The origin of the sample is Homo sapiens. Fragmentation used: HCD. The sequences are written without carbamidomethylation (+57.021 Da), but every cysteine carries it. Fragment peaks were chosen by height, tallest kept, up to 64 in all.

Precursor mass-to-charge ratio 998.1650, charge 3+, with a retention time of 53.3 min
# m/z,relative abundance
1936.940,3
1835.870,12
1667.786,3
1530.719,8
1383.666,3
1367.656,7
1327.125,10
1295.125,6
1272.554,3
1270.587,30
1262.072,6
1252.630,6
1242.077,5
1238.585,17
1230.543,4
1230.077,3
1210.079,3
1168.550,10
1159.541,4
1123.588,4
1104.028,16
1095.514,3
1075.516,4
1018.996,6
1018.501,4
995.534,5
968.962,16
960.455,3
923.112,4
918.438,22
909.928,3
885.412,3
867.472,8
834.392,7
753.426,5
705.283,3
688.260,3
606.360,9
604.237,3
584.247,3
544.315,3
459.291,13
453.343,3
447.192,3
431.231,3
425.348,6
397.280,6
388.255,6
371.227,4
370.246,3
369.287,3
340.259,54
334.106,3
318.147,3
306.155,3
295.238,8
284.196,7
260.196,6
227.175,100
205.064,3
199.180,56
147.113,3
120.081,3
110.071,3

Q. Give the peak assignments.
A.
  227.175 b2
  199.180 a2
  340.259 b3
  1270.587 y22^2
  918.438 y15^2
  1238.585 y22-64^2
  1104.028 y19^2
  968.962 y16^2
  459.291 y4
  1835.870 y15
  1168.550 y20^2
  1327.125 y23^2
  606.360 y5
  1530.719 y12
  867.472 y7
  834.392 y13^2
  1367.656 y11
  284.196 internal LIG
  1295.125 y23-64^2
  1262.072 y22-17^2
  1252.630 y10
  1018.996 y17^2 isotope
  397.280 internal LLIG
  425.348 a4
  388.255 y3
  260.196 y2
  753.426 y6
  995.534 y8
  1242.077 y21^2
  1075.516 y18^2
  371.227 y3-17
  1123.588 y9
  1018.501 y17^2
  1159.541 y20-18^2
  960.455 y16-17^2
  110.071 immonium H
  318.147 internal IGM(ox)
  334.106 internal GM(ox)E
  1667.786 y13
  1383.666 y24^2
  205.064 internal GM(ox)
  453.343 b4
  147.113 y1
  431.231 internal LIGM(ox)
  584.247 internal PAHYD
  370.246 y3-18
  120.081 immonium F
  447.192 internal IGM(ox)E
  909.928 y15-17^2
  1095.514 y19-17^2
  306.155 internal PAH

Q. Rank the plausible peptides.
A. LLLIGM(ox)EGNVTPAHYDEQQNFFAQIK (prob. 0.99)

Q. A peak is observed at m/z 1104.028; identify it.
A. The annotation at m/z 1104.028 is y19^2, which stands for the last 19 residues (GNVTPAHYDEQQNFFAQIK), charge 2+.

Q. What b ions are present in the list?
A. b2, b3 and b4.

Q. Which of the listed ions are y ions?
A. y1, y2, y3, y4, y5, y6, y7, y8, y9, y10, y11, y12, y13, y15, y16, y17, y18, y19, y20, y21, y22, y23 and y24.